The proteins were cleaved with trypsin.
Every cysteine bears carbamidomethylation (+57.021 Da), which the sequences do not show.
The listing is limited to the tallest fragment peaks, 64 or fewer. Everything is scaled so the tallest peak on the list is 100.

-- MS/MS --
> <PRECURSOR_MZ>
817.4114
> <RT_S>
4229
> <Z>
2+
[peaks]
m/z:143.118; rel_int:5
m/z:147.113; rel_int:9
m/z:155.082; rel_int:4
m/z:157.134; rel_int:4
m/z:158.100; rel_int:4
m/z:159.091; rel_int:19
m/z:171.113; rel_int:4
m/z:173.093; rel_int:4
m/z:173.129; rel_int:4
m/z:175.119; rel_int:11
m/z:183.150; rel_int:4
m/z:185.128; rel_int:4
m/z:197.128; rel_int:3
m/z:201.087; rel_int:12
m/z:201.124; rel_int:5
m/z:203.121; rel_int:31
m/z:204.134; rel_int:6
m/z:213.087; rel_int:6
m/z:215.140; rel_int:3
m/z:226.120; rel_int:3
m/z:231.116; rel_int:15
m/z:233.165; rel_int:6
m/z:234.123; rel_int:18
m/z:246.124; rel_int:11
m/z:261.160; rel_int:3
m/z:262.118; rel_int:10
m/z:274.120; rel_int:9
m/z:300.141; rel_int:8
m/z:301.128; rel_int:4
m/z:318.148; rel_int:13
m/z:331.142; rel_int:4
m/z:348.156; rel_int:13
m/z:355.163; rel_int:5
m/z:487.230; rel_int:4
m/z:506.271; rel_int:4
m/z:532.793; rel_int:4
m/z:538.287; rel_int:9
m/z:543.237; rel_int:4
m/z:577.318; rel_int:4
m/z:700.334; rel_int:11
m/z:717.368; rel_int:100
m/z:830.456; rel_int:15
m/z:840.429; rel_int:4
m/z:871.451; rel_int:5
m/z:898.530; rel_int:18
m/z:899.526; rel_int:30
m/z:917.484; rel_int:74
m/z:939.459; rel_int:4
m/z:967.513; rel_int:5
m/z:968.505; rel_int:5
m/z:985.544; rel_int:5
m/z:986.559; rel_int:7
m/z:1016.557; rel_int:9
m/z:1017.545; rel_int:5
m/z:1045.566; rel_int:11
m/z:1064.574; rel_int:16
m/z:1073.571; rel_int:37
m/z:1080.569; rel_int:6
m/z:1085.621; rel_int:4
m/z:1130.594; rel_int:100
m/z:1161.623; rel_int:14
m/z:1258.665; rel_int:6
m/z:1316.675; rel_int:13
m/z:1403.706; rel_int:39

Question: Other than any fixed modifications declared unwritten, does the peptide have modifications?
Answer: The answer is no.

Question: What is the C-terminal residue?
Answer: R (arginine).

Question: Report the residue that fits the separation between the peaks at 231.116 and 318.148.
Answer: The distance between the peaks is 87.032, which fits the residue mass of serine (S), 87.032.

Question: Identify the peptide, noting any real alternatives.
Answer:
- MVSWGGVSIPNSPFR [confident]

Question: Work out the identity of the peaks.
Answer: W immonium (159.091), int SI-CO (173.129), y1 (175.119), int SI (201.124), a2 (203.121), b2 (231.116), int SW-CO (246.124), int SW (274.120), b3-H2O (300.141), int WGG (301.128), b3 (318.148), int SWG (331.142), y4 (506.271), b5-H2O (543.237), y6-NH3 (700.334), y6 (717.368), y7 (830.456), y8 (917.484), y9 (1016.557), y10 (1073.571), y11 (1130.594), y12 (1316.675), y13 (1403.706)

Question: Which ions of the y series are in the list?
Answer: y1, y4, y6, y7, y8, y9, y10, y11, y12 and y13.